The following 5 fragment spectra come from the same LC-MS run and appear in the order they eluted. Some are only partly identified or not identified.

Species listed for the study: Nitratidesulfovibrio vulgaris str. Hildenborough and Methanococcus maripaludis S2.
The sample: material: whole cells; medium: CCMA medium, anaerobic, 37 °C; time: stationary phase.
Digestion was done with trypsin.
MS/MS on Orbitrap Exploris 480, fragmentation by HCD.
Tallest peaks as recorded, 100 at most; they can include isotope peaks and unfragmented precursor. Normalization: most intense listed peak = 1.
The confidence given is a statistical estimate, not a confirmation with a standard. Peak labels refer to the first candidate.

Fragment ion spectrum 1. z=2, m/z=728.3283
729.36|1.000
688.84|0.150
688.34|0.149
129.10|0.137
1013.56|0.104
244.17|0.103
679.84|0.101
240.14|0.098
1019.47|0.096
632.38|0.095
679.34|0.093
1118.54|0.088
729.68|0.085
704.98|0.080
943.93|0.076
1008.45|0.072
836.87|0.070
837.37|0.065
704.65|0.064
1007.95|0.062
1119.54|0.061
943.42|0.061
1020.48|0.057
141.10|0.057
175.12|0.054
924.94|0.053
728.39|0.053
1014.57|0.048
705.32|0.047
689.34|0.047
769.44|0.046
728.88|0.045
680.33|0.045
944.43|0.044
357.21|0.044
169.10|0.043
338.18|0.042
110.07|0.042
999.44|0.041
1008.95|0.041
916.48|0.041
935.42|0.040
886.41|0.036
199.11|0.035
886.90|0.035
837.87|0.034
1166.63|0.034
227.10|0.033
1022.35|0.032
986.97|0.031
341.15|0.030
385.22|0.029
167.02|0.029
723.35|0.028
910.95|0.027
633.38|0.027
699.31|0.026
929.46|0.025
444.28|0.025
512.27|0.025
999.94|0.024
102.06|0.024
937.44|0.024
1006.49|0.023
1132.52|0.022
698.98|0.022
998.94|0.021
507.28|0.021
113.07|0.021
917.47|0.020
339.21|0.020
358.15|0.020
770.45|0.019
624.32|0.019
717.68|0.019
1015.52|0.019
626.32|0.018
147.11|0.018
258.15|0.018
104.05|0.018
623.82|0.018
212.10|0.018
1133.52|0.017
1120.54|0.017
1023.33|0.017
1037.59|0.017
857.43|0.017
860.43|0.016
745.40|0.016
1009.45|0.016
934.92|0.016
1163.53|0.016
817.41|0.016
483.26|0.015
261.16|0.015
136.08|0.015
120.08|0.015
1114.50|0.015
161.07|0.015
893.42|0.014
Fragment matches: -
Putative peptide: none found

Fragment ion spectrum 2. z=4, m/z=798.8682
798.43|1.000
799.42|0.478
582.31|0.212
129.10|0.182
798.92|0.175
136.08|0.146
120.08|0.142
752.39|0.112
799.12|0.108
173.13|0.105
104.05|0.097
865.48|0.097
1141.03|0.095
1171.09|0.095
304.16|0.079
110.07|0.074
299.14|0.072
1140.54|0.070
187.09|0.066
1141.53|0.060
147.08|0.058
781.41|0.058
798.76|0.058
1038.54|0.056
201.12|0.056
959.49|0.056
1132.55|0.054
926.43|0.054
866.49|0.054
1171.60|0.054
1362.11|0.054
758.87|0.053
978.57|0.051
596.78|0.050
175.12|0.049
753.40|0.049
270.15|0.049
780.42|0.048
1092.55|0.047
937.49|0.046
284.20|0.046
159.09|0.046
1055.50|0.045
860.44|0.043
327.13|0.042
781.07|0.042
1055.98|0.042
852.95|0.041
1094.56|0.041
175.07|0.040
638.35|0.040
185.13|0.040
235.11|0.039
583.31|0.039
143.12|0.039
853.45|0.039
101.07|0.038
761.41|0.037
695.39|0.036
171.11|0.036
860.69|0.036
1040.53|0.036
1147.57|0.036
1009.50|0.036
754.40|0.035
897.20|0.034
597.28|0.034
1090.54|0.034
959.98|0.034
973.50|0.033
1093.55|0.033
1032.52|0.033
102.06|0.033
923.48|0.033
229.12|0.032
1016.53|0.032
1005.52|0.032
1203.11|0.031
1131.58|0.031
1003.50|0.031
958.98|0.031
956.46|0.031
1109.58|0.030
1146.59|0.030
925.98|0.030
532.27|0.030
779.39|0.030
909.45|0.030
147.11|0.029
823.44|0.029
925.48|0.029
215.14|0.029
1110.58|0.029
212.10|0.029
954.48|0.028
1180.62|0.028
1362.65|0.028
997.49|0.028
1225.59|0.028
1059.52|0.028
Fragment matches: -
Putative peptide: unidentified

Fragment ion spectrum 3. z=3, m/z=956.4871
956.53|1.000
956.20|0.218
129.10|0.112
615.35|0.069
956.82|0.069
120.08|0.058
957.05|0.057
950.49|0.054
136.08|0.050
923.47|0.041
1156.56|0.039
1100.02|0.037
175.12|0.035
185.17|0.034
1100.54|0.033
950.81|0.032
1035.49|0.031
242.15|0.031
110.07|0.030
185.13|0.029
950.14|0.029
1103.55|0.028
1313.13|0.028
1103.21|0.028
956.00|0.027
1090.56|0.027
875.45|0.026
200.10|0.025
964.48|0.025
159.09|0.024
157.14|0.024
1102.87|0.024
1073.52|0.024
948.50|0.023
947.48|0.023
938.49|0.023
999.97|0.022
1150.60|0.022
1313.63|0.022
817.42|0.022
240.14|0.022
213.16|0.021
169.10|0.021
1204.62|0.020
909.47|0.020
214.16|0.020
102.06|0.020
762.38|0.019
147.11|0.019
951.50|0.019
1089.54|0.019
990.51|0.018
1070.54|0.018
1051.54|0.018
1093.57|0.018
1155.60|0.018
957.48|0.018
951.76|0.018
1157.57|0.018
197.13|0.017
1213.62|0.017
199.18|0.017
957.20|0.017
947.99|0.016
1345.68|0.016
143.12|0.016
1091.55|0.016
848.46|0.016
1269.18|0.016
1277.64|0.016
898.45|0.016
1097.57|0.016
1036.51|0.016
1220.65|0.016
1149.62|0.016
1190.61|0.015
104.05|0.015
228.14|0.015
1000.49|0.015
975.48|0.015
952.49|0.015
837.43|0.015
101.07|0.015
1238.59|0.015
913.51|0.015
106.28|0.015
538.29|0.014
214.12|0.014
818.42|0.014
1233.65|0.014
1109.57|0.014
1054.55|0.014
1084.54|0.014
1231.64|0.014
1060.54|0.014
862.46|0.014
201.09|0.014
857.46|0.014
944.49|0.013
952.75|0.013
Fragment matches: -
Putative peptide: unidentified

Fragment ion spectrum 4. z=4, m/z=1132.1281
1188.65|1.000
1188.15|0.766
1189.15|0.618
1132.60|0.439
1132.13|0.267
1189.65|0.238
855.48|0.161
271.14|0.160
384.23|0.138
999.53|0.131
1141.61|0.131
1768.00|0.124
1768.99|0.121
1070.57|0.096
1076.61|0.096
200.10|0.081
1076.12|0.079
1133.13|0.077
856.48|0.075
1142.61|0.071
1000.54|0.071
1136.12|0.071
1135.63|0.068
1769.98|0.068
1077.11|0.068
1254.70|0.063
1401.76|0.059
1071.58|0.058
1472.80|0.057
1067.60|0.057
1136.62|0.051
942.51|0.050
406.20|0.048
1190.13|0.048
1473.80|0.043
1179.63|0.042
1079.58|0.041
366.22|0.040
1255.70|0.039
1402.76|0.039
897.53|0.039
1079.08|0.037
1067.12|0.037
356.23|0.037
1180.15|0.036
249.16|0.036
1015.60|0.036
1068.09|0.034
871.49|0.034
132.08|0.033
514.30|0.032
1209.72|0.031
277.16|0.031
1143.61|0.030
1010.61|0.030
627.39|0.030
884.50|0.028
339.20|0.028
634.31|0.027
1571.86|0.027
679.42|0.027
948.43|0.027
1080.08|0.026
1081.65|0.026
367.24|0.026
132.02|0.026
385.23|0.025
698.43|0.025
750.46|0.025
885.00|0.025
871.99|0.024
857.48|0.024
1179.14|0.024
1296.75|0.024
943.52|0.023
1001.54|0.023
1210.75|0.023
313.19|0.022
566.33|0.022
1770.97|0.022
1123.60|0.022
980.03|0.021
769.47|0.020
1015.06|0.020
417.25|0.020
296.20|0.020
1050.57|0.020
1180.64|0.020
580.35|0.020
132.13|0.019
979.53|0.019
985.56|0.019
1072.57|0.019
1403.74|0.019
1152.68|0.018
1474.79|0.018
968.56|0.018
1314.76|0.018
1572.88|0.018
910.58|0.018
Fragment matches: -
Putative peptide: not identified

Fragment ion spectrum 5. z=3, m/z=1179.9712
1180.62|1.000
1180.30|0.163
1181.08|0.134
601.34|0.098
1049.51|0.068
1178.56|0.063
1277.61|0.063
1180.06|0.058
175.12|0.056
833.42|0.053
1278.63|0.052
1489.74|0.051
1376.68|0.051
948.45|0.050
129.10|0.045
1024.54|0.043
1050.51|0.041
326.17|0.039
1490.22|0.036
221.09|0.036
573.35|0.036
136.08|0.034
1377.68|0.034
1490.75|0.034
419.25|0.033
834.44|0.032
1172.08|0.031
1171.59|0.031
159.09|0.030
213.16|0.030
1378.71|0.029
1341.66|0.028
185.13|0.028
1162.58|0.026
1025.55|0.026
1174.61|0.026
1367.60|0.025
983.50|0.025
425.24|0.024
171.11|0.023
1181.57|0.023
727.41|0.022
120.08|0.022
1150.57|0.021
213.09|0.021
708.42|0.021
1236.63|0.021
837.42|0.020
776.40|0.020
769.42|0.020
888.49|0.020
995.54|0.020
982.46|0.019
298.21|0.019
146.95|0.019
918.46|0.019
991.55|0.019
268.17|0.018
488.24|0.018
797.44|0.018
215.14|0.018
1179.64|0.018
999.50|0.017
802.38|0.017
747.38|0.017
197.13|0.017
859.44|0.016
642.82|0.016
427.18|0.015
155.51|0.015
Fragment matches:
136.08 → immonium Y
159.09 → immonium W
175.12 → y1
221.09 → b2
268.17 → internal LPG
326.17 → internal PDI
419.25 → y3
425.24 → internal PDIV
488.24 → b5
573.35 → a6
601.34 → b6
769.42 → b8
776.40 → y6
833.42 → y7
948.45 → y8
1049.51 → y9
1277.61 → y11
1278.63 → y11+i
1376.68 → y12
1377.68 → y12+i
1489.74 → y13
1490.75 → y13+i
Putative peptide: GYLPGLPAWVLTELNPDIVIVVETDGDEILMR
Match probability: 0.90
Theoretical neutral mass: 3536.8477 Da
Matched intensity: 27%
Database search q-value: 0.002
From protein: Adenylate kinase (adkA, Q6LYG0)
Organism: Methanococcus maripaludis
Order taken from the database: G1-Y2, L3-G5, P7-A8, W9-V19, V22-E23, D27-I29, L30-M31